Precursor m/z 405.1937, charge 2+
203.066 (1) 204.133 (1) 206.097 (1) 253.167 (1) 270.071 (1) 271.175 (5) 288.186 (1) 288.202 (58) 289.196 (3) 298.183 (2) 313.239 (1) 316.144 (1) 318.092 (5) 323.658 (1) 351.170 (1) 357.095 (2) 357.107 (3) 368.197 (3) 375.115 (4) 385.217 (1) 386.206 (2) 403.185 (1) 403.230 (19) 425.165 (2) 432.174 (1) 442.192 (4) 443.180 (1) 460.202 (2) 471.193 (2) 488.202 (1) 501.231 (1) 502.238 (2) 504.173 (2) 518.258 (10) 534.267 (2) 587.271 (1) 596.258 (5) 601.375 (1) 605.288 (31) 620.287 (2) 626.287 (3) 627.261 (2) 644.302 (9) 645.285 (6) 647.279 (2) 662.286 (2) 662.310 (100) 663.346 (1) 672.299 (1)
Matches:
* FGSDDLR [high, 99%]
Mods: none
Molecular formula: C34H52N10O13
Theoretical neutral mass: 808.3715 Da
Precursor error: +1.6 ppm
Organism: Caulobacter vibrioides
Observed mass: 808.373 Da
Stretches of unproven order: L6-R7
Assignments: [(288.202, "y2"), (403.230, "y3"), (518.258, "y4"), (605.288, "y5"), (662.310, "y6"), (271.175, "y2-NH3"), (385.217, "y3-H2O"), (386.206, "y3-NH3"), (501.231, "y4-NH3"), (644.302, "y6-H2O"), (645.285, "y6-NH3"), (504.173, "b5-H2O"), (203.066, "SD internal"), (318.092, "SDD internal"), (375.115, "GSDD internal")]

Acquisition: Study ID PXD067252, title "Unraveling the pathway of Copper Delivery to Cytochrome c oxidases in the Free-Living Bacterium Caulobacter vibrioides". Taxon: Caulobacter vibrioides NA1000. Sample conditions: strain: NA1000; material: whole cells. Digestion protease: trypsin. Data acquired on timsTOF Pro.